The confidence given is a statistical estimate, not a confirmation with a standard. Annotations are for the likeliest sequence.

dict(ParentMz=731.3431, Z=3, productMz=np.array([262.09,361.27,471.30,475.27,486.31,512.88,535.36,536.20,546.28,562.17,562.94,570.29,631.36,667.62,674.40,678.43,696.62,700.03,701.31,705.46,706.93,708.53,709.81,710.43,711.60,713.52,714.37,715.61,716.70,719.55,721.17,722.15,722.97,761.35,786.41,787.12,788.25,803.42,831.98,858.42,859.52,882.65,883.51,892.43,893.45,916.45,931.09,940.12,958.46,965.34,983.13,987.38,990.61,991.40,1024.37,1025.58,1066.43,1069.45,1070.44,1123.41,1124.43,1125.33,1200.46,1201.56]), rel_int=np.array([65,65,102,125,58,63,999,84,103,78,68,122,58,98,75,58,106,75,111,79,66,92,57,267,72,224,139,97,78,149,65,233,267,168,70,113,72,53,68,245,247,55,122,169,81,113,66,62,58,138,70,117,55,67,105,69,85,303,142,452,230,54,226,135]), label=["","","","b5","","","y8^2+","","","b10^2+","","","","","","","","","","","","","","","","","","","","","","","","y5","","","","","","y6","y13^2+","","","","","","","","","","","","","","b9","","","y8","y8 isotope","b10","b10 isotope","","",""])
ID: AASNMYKEEVPNPYFEFR
Probability: 0.90
Molecular formula: C100H142N24O30S
Precursor error: +1.4 ppm
Intensity explained: 37%
Backbone bonds with an ion: 5 of 17
Precursor neutral mass: 2191.007 Da

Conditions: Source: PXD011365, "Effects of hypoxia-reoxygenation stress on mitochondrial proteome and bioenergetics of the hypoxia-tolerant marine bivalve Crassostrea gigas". The origin of the sample is Magallana gigas. Digestion was done with trypsin. Fragment masses are of low resolution, good to about 0.5 m/z.